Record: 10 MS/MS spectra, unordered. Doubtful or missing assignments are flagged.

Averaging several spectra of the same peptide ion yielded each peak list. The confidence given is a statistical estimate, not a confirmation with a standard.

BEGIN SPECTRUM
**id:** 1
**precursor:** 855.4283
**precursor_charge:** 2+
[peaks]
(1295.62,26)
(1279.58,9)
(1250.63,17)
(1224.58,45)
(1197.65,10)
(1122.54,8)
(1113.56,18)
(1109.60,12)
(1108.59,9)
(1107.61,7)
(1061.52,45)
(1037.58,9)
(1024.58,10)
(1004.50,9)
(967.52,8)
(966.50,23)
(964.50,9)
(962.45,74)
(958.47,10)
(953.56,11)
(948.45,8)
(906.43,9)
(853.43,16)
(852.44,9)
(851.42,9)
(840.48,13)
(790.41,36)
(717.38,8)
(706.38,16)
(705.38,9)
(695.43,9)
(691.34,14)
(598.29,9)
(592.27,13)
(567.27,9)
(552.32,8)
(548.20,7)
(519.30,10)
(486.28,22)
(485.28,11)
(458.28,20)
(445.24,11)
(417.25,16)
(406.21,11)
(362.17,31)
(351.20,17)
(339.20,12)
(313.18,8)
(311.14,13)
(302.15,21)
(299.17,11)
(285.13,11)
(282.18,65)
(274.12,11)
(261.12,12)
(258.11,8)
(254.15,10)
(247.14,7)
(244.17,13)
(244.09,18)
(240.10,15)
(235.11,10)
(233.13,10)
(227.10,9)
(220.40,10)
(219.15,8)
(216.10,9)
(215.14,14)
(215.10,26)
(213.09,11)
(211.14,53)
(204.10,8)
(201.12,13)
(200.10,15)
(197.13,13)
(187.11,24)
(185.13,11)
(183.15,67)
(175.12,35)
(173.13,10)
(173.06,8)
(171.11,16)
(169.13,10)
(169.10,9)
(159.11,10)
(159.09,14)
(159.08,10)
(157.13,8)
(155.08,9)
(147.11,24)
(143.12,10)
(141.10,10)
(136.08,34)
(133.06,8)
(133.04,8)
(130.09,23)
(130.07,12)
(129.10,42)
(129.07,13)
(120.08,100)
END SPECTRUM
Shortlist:
1. GFPLAYVGDVVGT[+27.9949]GSSR (prob. 45%)
2. GFPLAYVGDVVGTGS[+27.9949]SR (prob. 25%)
3. GFPLAYVGDVVGTGSS[+27.9949]R (prob. 25%)
The doubt is over which residue is modified.
Source protein: Aconitate hydratase B (acnB, P36683)
Protein positions: 230-246
Fragment matches, taking the likeliest candidate:
120.08	imm(F)
962.45	y10
282.18	internal PLA
1224.58	y12
1061.52	y11
790.41	y8
175.12	y1
136.08	imm(Y)
1295.62	y13
486.28	b5
302.15	b3
458.28	a5
244.09	internal GT[+27.9949]G
691.34	y7
592.27	y6
445.24	internal PLAY
406.21	y4

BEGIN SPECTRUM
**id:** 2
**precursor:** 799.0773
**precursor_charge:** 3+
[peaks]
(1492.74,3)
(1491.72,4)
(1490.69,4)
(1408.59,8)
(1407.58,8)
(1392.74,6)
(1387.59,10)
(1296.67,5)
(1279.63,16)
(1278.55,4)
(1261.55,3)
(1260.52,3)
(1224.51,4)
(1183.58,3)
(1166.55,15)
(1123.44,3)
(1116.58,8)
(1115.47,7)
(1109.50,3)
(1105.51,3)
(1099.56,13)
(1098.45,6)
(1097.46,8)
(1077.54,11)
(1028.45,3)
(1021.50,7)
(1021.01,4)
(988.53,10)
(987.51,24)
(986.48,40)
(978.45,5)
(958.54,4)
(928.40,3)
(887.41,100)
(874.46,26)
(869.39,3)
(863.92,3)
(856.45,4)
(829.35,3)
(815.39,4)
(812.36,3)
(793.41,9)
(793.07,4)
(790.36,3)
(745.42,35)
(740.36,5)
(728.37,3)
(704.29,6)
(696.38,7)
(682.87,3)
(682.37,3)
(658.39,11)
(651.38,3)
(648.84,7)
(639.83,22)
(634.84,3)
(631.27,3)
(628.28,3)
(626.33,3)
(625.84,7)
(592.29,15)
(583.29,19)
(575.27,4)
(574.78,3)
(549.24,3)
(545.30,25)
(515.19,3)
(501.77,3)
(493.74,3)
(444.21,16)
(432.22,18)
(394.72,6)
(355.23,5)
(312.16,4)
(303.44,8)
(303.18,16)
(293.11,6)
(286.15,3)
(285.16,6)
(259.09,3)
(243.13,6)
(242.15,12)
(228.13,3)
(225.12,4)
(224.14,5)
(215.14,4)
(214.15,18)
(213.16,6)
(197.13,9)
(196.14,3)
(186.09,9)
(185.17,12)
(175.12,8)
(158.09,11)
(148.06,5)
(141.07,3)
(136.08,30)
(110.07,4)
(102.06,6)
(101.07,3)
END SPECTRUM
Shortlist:
1. QLINTVHVDM[+31.9898]LIVPLRDEEE (prob. 99%)
Matched intensity: 52%
Bonds covered: 10 of 19
Source protein: Universal stress protein A (uspA, P0AED0)
Protein positions: 125-144
Fragment matches:
887.41	y7
986.48	y8
639.83	b11-H2O 2+
583.29	b10-H2O 2+
214.15	a2
444.21	y7 2+
1279.63	b11-NH3
1166.55	b10-NH3
592.29	b10 2+
1099.56	y9
242.15	b2
185.17	internal IV-CO
1077.54	y18 2+
197.13	internal VP
793.41	parent-NH3 3+
648.84	b11 2+
1021.50	y17 2+ isotope
696.38	b12-H2O 2+
102.06	imm(E)
213.16	internal IV
1392.74	b12-NH3
394.72	b7-H2O 2+
148.06	y1
224.14	b2-H2O
1296.67	b11
740.36	internal PLRDEE
355.23	b3
110.07	imm(H)
1021.01	y17 2+
793.07	parent-H2O 3+
1490.69	y12
1491.72	y12 isotope
225.12	b2-NH3
790.36	y6
863.92	y14 2+
493.74	y8 2+
1183.58	b10
869.39	y7-H2O
101.07	a1
501.77	b9-H2O 2+
515.19	internal HVDM[+31.9898]
651.38	b6-H2O
259.09	y2-H2O
1492.74	y12 2nd isotope
228.13	internal IN

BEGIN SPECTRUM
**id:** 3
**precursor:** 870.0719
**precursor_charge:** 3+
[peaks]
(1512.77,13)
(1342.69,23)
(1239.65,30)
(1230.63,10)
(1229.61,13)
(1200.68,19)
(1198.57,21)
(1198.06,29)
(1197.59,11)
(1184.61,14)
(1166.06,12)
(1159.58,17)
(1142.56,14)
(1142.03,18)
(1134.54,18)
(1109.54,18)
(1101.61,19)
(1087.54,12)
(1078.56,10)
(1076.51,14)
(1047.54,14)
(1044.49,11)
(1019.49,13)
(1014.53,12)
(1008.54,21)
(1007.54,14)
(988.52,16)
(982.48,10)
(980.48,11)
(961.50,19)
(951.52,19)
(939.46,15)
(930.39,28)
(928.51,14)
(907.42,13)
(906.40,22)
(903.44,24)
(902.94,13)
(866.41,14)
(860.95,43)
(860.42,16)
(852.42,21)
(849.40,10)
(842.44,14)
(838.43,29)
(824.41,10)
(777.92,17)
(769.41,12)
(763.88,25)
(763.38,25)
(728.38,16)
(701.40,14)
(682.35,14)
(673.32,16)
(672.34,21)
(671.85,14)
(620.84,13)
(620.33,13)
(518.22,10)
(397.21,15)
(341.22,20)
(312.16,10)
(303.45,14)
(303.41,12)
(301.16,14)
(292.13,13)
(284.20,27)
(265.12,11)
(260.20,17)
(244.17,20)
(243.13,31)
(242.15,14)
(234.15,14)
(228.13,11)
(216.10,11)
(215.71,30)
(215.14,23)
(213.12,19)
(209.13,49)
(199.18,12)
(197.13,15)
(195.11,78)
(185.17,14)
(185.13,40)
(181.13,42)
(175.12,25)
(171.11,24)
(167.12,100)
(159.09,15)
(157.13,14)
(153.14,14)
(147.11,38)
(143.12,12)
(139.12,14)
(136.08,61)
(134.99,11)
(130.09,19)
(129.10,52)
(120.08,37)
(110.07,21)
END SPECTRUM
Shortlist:
1. GLIE[+43.9898]EM[+15.9949]ASAYEDPKEVIEFYSK (prob. 65%)
2. GLIEE[+43.9898]M[+15.9949]ASAYEDPKEVIEFYSK (prob. 20%)
The doubt is over which residue is modified.
Source protein: Trigger factor (tig, P0A850)
Protein positions: 369-390
Fragment matches, taking the likeliest candidate:
136.08	imm(Y)
129.10	y1-H2O
147.11	y1
120.08	imm(F)
1239.65	y10
284.20	b3
171.11	b2
903.44	y15 2+ isotope
130.09	y1-NH3
673.32	y5
397.21	y3
1076.51	y18 2+
234.15	y2
620.84	y10 2+ isotope
902.94	y15 2+
620.33	y10 2+
143.12	a2
1014.53	y8
1044.49	y18-CH4SO 2+

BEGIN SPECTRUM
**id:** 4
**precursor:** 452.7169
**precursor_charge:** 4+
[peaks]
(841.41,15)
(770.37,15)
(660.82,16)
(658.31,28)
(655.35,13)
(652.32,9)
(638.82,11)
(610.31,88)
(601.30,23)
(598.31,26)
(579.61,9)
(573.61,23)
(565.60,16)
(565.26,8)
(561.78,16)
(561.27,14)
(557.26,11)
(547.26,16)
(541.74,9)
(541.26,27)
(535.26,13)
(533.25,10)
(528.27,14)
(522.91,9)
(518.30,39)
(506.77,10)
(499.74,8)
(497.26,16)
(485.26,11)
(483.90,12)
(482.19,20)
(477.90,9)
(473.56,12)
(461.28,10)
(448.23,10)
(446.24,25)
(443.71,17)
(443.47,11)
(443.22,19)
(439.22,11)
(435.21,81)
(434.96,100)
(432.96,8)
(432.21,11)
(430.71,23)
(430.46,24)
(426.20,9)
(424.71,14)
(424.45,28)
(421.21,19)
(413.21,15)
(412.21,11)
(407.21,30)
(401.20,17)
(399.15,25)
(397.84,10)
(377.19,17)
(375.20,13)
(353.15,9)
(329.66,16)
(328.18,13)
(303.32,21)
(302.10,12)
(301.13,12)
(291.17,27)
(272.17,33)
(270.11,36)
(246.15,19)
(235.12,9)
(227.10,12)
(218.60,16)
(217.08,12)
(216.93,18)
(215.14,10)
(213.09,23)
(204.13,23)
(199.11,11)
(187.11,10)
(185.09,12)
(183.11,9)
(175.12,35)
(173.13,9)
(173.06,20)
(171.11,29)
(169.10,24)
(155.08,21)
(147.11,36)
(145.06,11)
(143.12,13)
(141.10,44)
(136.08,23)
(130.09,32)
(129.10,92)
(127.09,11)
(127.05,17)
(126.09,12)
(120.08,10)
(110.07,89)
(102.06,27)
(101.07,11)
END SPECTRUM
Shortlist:
1. [+42.0106]-APGDETPEKADHGGISGK (prob. 98%)
Matched intensity: 33%
Bonds covered: 12 of 17
Source protein: Uncharacterized tRNA/rRNA methyltransferase YfiF (yfiF, P0AGJ5)
Protein positions: 75-92
Fragment matches:
129.10	y1-H2O
110.07	imm(H)
518.30	y6
147.11	y1
270.11	internal PGD
130.09	y1-NH3
424.45	y17 4+
541.26	internal PEKAD
102.06	imm(E)
291.17	y3
598.31	y12 2+
399.15	internal PGDE
204.13	y2
421.21	y9 2+
565.60	y17 3+
770.37	y8
841.41	y9
424.71	y17 4+ isotope
655.35	y7
328.18	y7 2+
302.10	internal GDE
412.21	y9-H2O 2+
485.26	y10 2+
533.25	y16 3+
187.11	y2-NH3
461.28	y5
183.11	a2

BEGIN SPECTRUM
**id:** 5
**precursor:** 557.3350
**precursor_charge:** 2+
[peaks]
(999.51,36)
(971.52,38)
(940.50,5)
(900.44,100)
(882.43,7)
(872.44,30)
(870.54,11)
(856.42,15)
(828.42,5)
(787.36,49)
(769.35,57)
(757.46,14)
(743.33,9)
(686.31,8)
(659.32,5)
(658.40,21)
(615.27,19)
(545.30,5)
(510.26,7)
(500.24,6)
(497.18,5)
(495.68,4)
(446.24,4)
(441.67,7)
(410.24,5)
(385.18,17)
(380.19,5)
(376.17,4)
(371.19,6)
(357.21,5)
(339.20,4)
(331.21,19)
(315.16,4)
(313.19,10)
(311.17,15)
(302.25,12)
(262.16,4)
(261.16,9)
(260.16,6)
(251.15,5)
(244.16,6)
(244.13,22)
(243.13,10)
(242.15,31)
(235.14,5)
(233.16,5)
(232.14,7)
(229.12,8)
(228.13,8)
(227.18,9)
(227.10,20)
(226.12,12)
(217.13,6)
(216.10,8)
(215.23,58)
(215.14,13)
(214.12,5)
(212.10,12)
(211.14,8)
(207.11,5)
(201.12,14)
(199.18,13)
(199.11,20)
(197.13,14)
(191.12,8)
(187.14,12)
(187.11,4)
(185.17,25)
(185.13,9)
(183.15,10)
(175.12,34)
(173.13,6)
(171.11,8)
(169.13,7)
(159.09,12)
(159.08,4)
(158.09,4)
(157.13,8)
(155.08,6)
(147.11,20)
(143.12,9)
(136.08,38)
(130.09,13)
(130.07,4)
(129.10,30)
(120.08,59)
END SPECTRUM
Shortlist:
1. SGVLVLVDGVR (prob. 90%)
Matched intensity: 13%
Bonds covered: 7 of 10
Fragment matches:
175.12	y1
244.13	b3
658.40	y6
331.21	y3
757.46	y7
226.12	b3-H2O
870.54	y8
545.30	y5
357.21	b4
158.09	y1-NH3
339.20	b4-H2O
446.24	y4

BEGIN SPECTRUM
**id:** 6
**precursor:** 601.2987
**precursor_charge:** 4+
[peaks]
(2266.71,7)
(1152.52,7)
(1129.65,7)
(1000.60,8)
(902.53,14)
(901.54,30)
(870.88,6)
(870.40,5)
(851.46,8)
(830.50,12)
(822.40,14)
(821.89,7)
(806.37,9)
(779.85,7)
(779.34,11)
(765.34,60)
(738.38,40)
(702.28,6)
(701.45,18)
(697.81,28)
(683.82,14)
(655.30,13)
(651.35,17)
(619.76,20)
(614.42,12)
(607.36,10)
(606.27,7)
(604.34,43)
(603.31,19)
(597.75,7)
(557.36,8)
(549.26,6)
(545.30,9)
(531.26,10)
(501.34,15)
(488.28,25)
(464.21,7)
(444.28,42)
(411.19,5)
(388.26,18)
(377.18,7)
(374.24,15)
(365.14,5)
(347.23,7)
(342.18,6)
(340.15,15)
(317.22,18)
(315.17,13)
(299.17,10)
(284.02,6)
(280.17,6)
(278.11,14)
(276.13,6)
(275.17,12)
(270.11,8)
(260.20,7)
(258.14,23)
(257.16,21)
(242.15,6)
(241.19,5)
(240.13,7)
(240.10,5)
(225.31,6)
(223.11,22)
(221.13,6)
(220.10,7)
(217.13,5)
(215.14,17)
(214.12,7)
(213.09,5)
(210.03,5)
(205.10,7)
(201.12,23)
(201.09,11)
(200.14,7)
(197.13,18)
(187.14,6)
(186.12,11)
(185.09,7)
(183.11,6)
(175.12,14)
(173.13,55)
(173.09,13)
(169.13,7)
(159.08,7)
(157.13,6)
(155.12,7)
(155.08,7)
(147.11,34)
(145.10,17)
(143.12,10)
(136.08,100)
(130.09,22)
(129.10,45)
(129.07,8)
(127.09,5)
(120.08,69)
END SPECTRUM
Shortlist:
1. SINLM[+15.9949]EM[+15.9949]PGLNVGYLSYNVQK (prob. 90%)
Matched intensity: 34%
Bonds covered: 9 of 20
Source protein: Dipeptide-binding protein (dppA, P23847)
Protein positions: 281-301
Fragment matches:
136.08	imm(Y)
173.13	a2
129.10	y1-H2O
738.38	y6
147.11	y1
488.28	y4
258.14	y2-NH3
201.12	b2
130.09	y1-NH3
257.16	y2-H2O
651.35	y5
374.24	y3
315.17	b3
275.17	y2
851.46	y7
377.18	internal YNV
464.21	internal SYNV
342.18	internal NVQ
183.11	b2-H2O
365.14	internal SYN

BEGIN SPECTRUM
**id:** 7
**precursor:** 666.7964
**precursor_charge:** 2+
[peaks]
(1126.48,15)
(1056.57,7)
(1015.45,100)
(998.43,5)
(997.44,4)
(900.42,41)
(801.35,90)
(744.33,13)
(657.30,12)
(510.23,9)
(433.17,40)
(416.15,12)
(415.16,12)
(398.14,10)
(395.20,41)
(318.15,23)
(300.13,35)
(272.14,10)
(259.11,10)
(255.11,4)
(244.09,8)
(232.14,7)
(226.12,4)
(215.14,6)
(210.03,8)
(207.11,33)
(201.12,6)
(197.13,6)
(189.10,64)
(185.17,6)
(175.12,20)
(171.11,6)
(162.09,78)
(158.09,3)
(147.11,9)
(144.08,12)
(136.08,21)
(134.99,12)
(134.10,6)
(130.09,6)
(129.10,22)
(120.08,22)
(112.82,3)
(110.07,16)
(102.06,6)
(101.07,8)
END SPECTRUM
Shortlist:
1. [+42.0106]-FQDVGSFDYGR (prob. 99%)
Matched intensity: 70%
Bonds covered: 9 of 10
Source protein: Outer membrane porin C (ompC, P06996)
Protein positions: 103-113
Fragment matches:
1015.45	y9
801.35	y7
162.09	a1
395.20	y3
900.42	y8
433.17	b3
300.13	b2-H2O
318.15	b2
120.08	imm(F)
136.08	imm(Y)
175.12	y1
1126.48	y10-NH3
744.33	y6
657.30	y5
415.16	b3-H2O
416.15	b3-NH3
510.23	y4
101.07	imm(Q)
244.09	internal QD
232.14	y2
998.43	y9-NH3
997.44	y9-H2O
158.09	y1-NH3

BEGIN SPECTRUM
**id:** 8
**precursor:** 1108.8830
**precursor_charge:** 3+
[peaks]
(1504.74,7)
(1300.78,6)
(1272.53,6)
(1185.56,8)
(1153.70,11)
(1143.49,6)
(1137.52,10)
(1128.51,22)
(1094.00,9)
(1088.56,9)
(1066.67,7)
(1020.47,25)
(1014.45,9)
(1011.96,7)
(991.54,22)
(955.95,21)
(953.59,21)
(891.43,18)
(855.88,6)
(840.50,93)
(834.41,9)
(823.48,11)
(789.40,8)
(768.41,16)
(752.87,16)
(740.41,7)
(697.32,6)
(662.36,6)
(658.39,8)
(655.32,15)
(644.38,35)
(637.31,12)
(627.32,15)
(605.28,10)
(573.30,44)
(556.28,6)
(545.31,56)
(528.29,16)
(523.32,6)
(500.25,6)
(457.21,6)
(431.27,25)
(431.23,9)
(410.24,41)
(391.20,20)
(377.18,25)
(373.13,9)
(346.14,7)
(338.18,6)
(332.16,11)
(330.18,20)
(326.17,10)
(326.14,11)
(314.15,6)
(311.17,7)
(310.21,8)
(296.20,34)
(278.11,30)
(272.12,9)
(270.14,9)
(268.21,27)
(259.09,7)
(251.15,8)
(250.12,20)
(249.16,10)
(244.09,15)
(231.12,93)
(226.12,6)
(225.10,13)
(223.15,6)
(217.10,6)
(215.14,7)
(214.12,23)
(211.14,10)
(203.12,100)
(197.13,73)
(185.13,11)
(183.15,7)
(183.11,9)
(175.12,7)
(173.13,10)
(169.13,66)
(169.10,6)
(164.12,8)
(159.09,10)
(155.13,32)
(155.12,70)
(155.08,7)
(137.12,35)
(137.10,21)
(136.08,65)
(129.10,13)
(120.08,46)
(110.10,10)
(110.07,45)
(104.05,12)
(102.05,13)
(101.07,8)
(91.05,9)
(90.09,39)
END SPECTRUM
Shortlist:
1. VMVTSHLGR[+0.9840]PTEGEYNEEFSLLPVVN[+0.9840]YLK[+0.9840] (prob. 30%)
2. VMVTSHLGR[+0.9840]PTEGEYN[+0.9840]EEFSLLPVVNYLK[+0.9840] (prob. 25%)
The doubt is over which residue is modified.
Fragment matches, taking the likeliest candidate:
203.12	a2
231.12	b2
136.08	imm(Y)
120.08	imm(F)
110.07	imm(H)
296.20	internal PVV
330.18	b3
768.41	b7
655.32	b6
627.32	a6
102.05	imm(E)
637.31	b6-H2O
104.05	imm(M)
332.16	internal MVT
326.14	internal TSH
373.13	internal NEE
431.23	b4
310.21	internal LPV
740.41	a7
500.25	b5-H2O
338.18	internal SHL
314.15	internal MVT-H2O

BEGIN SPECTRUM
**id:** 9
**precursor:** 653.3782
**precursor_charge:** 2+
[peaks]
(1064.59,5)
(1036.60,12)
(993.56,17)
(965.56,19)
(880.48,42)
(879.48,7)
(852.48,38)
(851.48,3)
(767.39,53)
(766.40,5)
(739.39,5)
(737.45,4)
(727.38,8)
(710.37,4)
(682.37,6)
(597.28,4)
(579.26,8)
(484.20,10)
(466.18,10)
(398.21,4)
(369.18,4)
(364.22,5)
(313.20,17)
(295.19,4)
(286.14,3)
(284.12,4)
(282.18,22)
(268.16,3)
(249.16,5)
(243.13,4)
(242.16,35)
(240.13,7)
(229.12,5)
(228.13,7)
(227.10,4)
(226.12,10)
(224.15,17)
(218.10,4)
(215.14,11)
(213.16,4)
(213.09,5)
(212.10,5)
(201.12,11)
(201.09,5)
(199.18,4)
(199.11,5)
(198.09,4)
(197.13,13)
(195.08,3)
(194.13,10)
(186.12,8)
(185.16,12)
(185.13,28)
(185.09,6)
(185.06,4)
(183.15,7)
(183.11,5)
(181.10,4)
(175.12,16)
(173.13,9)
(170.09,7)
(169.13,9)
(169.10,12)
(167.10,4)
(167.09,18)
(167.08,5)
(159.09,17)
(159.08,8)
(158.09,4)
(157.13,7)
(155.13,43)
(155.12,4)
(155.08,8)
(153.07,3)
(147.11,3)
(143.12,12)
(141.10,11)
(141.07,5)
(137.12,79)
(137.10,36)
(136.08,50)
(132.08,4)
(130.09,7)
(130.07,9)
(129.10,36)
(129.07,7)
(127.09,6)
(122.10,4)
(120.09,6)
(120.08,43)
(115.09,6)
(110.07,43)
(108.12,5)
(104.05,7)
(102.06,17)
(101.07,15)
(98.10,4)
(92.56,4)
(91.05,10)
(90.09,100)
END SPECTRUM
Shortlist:
1. DSDR[+10.0083]ILGILASK[+8.0142] (prob. 99%)
Matched intensity: 33%
Bonds covered: 8 of 11
Source protein: Septum site-determining protein MinD (minD, P0AEZ3)
Protein positions: 152-163
Fragment matches:
137.12	y1-H2O
767.39	b7
155.13	y1
880.48	b8
852.48	a8
242.16	y2
965.56	a9
224.15	y2-H2O
313.20	y3
993.56	b9
1036.60	a10
484.20	b4
682.37	a6
739.39	a7
1064.59	b10
710.37	b6
597.28	b5
295.19	y3-H2O
369.18	internal SDR[+10.0083]
185.06	b2-H2O

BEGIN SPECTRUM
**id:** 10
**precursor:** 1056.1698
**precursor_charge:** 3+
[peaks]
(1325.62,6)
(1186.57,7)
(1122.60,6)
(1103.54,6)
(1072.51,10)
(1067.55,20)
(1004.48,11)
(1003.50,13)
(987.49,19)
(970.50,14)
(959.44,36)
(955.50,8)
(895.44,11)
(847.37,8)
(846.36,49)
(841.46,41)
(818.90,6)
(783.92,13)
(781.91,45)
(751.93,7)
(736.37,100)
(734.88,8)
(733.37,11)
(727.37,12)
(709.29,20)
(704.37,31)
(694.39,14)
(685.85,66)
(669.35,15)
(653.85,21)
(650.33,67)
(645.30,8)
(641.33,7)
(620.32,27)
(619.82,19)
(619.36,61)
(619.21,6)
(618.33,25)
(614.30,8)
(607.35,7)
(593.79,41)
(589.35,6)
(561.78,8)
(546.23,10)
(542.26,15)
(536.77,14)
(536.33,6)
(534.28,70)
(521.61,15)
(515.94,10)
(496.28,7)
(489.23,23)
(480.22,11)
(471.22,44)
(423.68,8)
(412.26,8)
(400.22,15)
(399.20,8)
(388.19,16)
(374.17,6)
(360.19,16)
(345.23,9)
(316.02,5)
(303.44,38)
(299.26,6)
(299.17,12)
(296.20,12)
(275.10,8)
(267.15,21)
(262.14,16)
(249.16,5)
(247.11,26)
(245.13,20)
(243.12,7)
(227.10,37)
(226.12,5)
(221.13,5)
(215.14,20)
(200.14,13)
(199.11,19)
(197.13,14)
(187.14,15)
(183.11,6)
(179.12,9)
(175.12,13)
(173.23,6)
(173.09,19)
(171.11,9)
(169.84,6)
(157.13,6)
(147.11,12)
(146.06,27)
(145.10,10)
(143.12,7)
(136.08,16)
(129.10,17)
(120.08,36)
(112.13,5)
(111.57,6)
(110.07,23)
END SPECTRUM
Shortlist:
1. MDHFM[+15.9949]DWLAKQYITALNIIHYM[+15.9949]HDK (prob. 75%)
2. M[+15.9949]DHFMDWLAKQYITALNIIHYM[+15.9949]HDK (prob. 15%)
The doubt is over which residue is modified.
Source protein: Formate acetyltransferase 1 (pflB, P09373)
Protein positions: 480-504
Fragment matches, taking the likeliest candidate:
736.37	y12 2+
650.33	y10 2+
685.85	y11 2+
846.36	y6
593.79	y9 2+
959.44	y7
120.08	imm(F)
704.37	y12-CH4SO 2+
618.33	y10-CH4SO 2+
110.07	imm(H)
653.85	y11-CH4SO 2+
709.29	y5
129.10	y1-H2O
262.14	y2
136.08	imm(Y)
400.22	internal TALN
536.77	y8 2+
147.11	y1
727.37	y12-H2O 2+
299.17	internal ALN
895.44	y7-CH4SO
480.22	y7 2+
546.23	y4
412.26	internal ALNI
399.20	y3
561.78	y9-CH4SO 2+
645.30	y5-CH4SO
423.68	y6 2+
847.37	y6 isotope
1186.57	y9

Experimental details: Sample: Escherichia coli. Fragmentation type: HCD.